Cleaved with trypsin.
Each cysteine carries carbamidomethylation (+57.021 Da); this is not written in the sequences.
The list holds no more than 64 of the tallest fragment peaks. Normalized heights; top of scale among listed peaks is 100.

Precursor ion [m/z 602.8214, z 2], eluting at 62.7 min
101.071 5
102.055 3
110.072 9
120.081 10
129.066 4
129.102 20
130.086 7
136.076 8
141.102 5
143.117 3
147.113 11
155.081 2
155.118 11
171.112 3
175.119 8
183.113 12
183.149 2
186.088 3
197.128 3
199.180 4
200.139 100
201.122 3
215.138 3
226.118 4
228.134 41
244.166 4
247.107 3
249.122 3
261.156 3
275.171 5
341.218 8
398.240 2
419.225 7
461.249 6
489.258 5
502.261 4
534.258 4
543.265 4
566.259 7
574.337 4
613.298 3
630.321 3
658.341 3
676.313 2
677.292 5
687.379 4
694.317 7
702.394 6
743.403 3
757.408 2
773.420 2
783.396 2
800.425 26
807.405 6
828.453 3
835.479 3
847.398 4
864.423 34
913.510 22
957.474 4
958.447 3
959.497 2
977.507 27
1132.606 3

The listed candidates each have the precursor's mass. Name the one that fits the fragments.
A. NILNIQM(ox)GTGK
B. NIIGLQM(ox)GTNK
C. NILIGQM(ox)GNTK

Answer: B (NIIGLQM(ox)GTNK).

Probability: 0.99
Identified fragments: 101.071 -> imm Q | 129.102 -> y(1)-H2O | 130.086 -> y(1)-NH3 | 143.117 -> int(IG-CO) | 147.113 -> y(1) | 171.112 -> int(IG) | 200.139 -> a(2) | 228.134 -> b(2) | 261.156 -> y(2) | 341.218 -> b(3) | 398.240 -> b(4) | 419.225 -> y(4) | 489.258 -> y(9)++ | 502.261 -> y(5)-CH4SO | 566.259 -> y(5) | 630.321 -> y(6)-CH4SO | 676.313 -> y(6)-H2O | 677.292 -> y(6)-NH3 | 694.317 -> y(6) | 743.403 -> y(7)-CH4SO | 800.425 -> y(8)-CH4SO | 807.405 -> y(7) | 847.398 -> y(8)-NH3 | 864.423 -> y(8) | 913.510 -> y(9)-CH4SO | 959.497 -> y(9)-H2O | 977.507 -> y(9)